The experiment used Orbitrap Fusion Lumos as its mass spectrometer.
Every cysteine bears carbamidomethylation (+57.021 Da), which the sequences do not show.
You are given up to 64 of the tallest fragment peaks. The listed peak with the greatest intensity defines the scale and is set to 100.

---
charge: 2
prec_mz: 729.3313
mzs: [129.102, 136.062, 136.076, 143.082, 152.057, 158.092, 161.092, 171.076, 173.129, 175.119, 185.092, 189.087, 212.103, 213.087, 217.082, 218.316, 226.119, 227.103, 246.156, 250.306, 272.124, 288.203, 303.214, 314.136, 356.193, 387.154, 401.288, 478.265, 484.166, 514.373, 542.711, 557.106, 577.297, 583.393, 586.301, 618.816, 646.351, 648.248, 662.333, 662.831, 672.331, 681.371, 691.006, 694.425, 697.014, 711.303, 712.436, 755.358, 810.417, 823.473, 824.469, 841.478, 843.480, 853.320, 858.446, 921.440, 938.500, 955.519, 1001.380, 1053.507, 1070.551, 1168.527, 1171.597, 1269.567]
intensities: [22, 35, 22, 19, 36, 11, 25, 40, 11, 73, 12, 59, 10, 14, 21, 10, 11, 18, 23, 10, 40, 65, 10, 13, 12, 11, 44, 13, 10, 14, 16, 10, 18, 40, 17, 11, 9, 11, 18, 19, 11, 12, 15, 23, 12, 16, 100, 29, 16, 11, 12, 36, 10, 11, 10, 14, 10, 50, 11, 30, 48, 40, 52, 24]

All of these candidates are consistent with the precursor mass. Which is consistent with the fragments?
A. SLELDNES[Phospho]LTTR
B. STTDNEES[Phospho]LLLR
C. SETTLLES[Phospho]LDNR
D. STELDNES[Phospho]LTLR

Candidate B: STTDNEES[Phospho]LLLR.

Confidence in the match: 0.99
Ions assigned: y(1)-NH3 at 158.092, a(2) at 161.092, b(2)-H2O at 171.076, y(1) at 175.119, b(2) at 189.087, internal-TD at 217.082, b(3)-H2O at 272.124, y(2) at 288.203, b(4)-H2O at 387.154, y(3) at 401.288, y(8)-H3PO4++ at 478.265, y(4) at 514.373, y(5)-H3PO4 at 583.393, y(10)-H3PO4++ at 586.301, b(6) at 648.248, y(5) at 681.371, y(6)-H3PO4 at 712.436, y(6) at 810.417, y(7)-H3PO4 at 841.478, y(7)-H2O at 921.440, y(8)-H3PO4 at 955.519, y(8) at 1053.507, y(9)-H3PO4 at 1070.551, y(9) at 1168.527, y(10)-H3PO4 at 1171.597, y(10) at 1269.567